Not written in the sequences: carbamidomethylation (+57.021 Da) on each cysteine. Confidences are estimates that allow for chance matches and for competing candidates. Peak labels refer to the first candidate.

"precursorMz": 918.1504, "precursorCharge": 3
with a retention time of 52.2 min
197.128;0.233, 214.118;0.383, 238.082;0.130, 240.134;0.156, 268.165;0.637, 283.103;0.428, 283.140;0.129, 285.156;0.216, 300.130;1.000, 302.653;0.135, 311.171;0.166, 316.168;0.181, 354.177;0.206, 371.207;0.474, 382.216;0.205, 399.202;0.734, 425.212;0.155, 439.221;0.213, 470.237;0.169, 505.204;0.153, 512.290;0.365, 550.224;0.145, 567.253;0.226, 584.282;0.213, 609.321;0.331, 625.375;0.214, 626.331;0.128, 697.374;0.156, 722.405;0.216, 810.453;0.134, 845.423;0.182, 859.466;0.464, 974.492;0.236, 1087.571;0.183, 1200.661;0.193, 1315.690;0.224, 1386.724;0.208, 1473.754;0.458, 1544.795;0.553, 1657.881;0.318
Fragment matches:
ion	m/z
y3 +YEK	439.221
y5 +GL	609.321
y6 +L	722.405
y7 +H	859.466
y8 +D	974.492
y9 +L	1087.571
y10 +L	1200.661
y11 +D	1315.690
y12 +A	1386.724
y13 +S	1473.754
y14 +A	1544.795
y15 +L	1657.881
b3 +GQN	300.130
b4 +V	399.202
b5 +A	470.237
b6 +N	584.282
b3-NH3	283.103
b6-NH3	567.253
internal PV	197.128
internal NV	214.118
internal PVA	268.165
internal ANP	283.140
internal NVA	285.156
internal NPV	311.171
internal AML	316.168
internal PVAML	512.290
internal PVAMLL	625.375
Top candidate: GQNVANPVAMLLASADLLDHLGLYEK - almost certain, 99%
Chemical formula: C122H198N32O38S | Calculated monoisotopic mass: 2751.4266 Da | Precursor mass error: +1.0 ppm | Share of listed intensity explained: 79% | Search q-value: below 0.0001 | Protein match: Isocitrate dehydrogenase NAD (EmuJ_000537000, A0A068Y0S5) | Location: 328-353 | Neutral mass: 2751.429 Da | Order not fixed by the main ion series: G1-N3, P7-L11, G22-L23, Y24-K26

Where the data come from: Material from Echinococcus multilocularis was analysed. Sample conditions: material: metacestode vesicle tissue; method: nanoLC C18, Q Exactive, data-dependent label-free. Proteins were cut into peptides with trypsin. Fragmentation method: HCD.